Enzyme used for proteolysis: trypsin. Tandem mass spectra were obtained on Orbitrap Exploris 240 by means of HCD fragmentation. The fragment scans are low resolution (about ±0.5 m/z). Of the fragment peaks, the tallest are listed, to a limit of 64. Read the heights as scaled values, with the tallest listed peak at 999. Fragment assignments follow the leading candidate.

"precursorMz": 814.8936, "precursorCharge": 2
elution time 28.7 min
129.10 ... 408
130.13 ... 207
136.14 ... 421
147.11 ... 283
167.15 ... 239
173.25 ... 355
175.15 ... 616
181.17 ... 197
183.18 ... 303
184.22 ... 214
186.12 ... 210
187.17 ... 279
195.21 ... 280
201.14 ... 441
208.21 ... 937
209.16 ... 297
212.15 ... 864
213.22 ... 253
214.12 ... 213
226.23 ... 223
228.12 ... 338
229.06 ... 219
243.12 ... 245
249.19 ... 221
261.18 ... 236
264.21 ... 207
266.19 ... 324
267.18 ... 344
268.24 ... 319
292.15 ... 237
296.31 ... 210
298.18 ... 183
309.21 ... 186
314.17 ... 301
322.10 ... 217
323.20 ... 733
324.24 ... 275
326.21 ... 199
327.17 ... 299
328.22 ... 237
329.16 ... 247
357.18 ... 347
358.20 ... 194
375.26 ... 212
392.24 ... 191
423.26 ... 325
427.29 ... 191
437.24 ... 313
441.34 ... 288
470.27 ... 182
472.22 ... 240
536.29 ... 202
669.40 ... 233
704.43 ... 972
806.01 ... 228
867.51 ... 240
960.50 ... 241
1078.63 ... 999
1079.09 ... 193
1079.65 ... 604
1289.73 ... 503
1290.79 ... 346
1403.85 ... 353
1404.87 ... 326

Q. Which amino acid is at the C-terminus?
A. Arginine [R].

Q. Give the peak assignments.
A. 175.15 y1 +R; 704.43 y6; 867.51 y7 +Y; 1078.63 y9 +PN; 1289.73 y11 +PN; 1403.85 y12 +N; 226.23 b2 +QP; 208.21 b2-18; 323.20 b3-17; 437.24 y3 or b4; 806.01 precursor-18^2+; 136.14 Y immonium; 1290.79 y11 isotope; 1404.87 y12 isotope

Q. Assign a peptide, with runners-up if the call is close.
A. QPNPNPNYPGLFDR
Reliability: firm

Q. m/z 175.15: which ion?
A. You are looking at y1 at m/z 175.15, which corresponds to the last residue (R), charge 1+.

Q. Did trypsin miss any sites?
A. It has none.